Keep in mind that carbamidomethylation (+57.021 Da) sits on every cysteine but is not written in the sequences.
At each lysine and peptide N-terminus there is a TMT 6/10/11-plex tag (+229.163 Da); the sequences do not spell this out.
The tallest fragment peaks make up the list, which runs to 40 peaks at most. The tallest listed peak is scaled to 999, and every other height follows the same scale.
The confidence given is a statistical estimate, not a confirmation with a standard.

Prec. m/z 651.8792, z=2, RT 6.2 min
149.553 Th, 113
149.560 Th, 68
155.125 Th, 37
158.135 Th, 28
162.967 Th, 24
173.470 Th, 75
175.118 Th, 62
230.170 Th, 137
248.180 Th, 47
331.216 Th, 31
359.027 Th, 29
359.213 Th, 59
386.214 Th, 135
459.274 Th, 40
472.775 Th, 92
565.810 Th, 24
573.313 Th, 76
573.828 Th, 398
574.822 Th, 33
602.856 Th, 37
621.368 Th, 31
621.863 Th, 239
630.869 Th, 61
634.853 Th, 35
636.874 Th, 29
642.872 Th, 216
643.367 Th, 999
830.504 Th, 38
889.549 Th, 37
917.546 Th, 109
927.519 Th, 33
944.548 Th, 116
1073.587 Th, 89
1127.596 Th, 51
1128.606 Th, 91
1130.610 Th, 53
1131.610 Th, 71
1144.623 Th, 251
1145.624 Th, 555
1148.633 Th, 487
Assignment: ENSKPGGR (high)
Modifications: only the fixed ones; Error: -1.5 ppm; Intensity explained: 41%; Backbone bonds with an ion: 4 of 7; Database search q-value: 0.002; From protein: Uncharacterized protein (CTHT_0054070, G0SBM1); Neutral mass: 1301.744 Da
Interpreted peaks:
  175.118 y1
  230.170 cleaved tag
  331.216 a1
  359.213 b1
  386.214 y4
  459.274 b4++
  472.775 y7++
  642.872 p-H2O++
  643.367 p-NH3++
  830.504 y6
  889.549 a4
  917.546 b4
  927.519 y7-NH3
  944.548 y7

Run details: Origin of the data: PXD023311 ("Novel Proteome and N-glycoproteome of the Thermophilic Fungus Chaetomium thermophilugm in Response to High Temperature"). The biological source of the sample is Thermochaetoides thermophila. Sample details: strain: CGMCC 3.17990; material: mycelium; medium: CCM medium; time: 3 days growth; temperature: 30, 50 and 55 °C mixed in one TMT set; fraction: 4. Protease: trypsin. The spectra come from Q Exactive Plus, and fragmentation was by HCD.